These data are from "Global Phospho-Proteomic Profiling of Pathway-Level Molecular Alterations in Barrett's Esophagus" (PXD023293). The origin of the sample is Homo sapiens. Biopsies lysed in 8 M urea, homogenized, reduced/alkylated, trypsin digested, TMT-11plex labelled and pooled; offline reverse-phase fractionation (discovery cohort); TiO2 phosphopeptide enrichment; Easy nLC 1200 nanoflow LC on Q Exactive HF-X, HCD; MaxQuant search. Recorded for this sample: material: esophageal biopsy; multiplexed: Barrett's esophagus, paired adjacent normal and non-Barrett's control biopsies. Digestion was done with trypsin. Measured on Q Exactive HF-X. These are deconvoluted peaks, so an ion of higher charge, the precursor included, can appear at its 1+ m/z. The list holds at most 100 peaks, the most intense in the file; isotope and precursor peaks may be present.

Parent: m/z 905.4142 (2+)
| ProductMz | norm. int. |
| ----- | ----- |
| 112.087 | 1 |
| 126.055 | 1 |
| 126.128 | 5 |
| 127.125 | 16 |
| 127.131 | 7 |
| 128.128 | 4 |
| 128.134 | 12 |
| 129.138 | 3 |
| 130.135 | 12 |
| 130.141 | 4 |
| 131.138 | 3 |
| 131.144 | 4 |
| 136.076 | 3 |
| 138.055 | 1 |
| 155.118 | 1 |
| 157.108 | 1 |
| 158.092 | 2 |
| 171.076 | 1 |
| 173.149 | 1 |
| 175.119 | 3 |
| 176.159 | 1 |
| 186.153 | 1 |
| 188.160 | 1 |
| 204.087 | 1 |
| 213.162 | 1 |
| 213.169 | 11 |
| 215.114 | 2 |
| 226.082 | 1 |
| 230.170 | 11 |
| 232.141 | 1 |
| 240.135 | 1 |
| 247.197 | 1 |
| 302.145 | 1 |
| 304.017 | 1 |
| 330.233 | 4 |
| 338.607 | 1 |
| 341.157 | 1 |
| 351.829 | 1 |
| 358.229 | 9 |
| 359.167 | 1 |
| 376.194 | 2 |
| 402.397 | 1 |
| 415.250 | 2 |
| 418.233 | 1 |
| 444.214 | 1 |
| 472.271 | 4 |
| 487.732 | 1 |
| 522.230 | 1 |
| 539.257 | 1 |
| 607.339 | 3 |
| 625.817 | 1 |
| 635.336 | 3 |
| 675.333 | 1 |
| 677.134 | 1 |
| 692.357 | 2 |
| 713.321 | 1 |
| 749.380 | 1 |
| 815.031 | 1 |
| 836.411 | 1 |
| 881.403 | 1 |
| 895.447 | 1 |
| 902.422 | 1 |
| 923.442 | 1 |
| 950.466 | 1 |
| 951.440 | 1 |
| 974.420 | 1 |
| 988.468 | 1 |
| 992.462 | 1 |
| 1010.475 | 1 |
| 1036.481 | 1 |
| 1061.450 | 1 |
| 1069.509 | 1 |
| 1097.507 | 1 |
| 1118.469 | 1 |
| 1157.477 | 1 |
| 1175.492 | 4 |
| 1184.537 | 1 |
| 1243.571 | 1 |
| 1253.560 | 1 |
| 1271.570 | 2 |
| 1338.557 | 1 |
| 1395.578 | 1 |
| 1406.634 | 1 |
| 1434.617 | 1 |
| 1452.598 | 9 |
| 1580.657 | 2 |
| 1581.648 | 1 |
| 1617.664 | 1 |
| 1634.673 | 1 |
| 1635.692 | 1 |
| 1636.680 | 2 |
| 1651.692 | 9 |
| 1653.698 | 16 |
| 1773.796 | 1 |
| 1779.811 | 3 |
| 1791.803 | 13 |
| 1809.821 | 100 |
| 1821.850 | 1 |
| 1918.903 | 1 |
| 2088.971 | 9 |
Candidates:
1) [TMT6plex]-QGGYGGSSSSSSYGSGR [99%]
PTMs: a TMT 6/10/11-plex tag on the N-terminus | Calculated monoisotopic mass: 1808.8128 Da | Share of listed intensity explained: 73% | Bonds covered: 15 of 16 | Measured neutral mass: 1808.814 Da | Specificity: one end was not made by the enzyme
Fragment matches: prec (1809.82) | reporter (127.13) | reporter (128.13) | reporter (130.14) | whole tag (230.17) | b(1) (358.23) | y(16) (1452.60) | reporter (127.13) | reporter (126.13) | a(1) (330.23) | y(13) (1175.49) | reporter (128.13) | reporter (131.14) | b(3) (472.27) | reporter (130.14) | reporter (131.14) | y(1) (175.12) | a(4) (607.34) | b(4) (635.34) | reporter (129.14) | Y immonium (136.08) | y(1)-NH3 (158.09) | b(12) (1271.57) | b(2) (415.25) | y(2)-NH3 (215.11) | y(4) (376.19) | b(5) (692.36) | y(5) (539.26) | b(6) (749.38) | b(10) (1097.51) | b(7) (836.41) | b(9) (1010.48) | R-NH3 immonium (112.09) | y(15) (1395.58) | y(12) (1118.47) | b(11) (1184.54) | b(5)-NH3 (675.33) | b(12)-H2O (1253.56) | y(4)-NH3 (359.17) | y(5)-NH3 (522.23) | b(8) (923.44) | y(10) (974.42) | y(7) (713.32) | y(3)-NH3 (302.15) | y(2) (232.14) | y(14) (1338.56) | a(8) (895.45) | b(9)-H2O (992.46) | y(13)-H2O (1157.48) | a(10) (1069.51) | y(11) (1061.45) | y(1)-H2O (157.11) | a(12) (1243.57)